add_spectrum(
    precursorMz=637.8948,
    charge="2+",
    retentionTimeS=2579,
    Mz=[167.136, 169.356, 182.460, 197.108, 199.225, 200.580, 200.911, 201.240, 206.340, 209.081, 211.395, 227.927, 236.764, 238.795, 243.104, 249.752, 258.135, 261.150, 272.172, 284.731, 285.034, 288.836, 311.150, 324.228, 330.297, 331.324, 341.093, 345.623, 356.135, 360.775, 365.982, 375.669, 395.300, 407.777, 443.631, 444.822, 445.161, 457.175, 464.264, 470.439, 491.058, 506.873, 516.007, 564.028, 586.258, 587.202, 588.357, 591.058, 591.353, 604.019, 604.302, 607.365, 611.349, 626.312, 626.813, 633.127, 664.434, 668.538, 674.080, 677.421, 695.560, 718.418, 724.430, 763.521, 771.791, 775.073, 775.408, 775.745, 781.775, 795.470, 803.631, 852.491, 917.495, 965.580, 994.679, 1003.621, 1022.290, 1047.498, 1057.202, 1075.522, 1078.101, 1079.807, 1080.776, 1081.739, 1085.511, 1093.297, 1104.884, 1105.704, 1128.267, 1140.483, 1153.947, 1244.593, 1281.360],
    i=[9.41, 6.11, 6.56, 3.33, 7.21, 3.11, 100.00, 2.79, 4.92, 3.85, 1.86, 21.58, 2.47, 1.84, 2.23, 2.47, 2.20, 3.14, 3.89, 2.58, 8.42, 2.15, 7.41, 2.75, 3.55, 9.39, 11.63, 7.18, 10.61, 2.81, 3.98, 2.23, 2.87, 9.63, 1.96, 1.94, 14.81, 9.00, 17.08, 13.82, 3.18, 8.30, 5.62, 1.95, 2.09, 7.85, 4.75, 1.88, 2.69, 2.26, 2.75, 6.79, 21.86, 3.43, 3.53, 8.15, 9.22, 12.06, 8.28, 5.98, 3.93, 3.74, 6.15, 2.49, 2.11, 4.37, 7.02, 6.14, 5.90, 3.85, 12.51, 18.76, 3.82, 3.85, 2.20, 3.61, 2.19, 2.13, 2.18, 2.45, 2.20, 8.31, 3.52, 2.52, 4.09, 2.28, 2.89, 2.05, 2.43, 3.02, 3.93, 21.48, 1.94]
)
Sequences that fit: {"VPLLGALPLEPR": "90%"}
Monoisotopic mass: 1273.7758 Da; Precursor error: -0.6 ppm; Bonds covered: 7 of 11; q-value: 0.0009; Observed mass: 1273.775 Da; Stretches of unproven order: P2-L3, P8-E10, P11-R12
Peak identities: 611.349 -> y5; 852.491 -> y8; 664.434 -> b7; 724.430 -> y6; 588.357 -> y11^2; 272.172 -> y2; 795.470 -> y7; 965.580 -> y9; 1003.621 -> b10

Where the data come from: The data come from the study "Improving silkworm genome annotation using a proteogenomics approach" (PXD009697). Origin (species): Bombyx mori. The sample was digested using trypsin. Which instrument? LTQ Orbitrap.